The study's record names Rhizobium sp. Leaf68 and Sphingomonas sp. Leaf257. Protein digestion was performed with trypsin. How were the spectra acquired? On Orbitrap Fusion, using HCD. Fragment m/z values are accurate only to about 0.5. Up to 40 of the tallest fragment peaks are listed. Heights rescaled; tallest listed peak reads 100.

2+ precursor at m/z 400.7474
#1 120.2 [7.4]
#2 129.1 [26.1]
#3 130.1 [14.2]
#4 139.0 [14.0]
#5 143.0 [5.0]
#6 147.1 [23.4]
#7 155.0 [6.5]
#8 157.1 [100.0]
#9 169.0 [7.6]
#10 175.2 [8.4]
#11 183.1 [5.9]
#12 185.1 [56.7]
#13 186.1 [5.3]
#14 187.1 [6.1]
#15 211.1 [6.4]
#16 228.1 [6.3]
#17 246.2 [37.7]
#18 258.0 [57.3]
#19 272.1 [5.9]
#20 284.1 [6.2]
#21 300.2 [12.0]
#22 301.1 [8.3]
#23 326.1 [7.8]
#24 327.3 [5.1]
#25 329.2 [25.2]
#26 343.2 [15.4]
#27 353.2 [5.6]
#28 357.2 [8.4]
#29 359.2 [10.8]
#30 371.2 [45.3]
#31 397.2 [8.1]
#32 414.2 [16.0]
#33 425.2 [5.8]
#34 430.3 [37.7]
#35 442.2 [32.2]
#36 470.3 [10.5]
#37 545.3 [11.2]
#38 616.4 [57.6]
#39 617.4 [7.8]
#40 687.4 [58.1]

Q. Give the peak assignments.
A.
y1+ 147.1
y2+ 246.2
y3+ 359.2
y4+ 430.3
y5+ 545.3
y6+ 616.4
y7+ 687.4
b2+ 185.1
b4+ 371.2
b5+ 442.2
y1-H2O+ 129.1
b4-H2O+ 353.2
b5-NH3+ 425.2
a2+ 157.1
a4+ 343.2
a5+ 414.2
y6+ isotope 617.4

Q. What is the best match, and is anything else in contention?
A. LAADALVK
Chance of being right: 99%

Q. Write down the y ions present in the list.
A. y1, y2, y3, y4, y5, y6 and y7.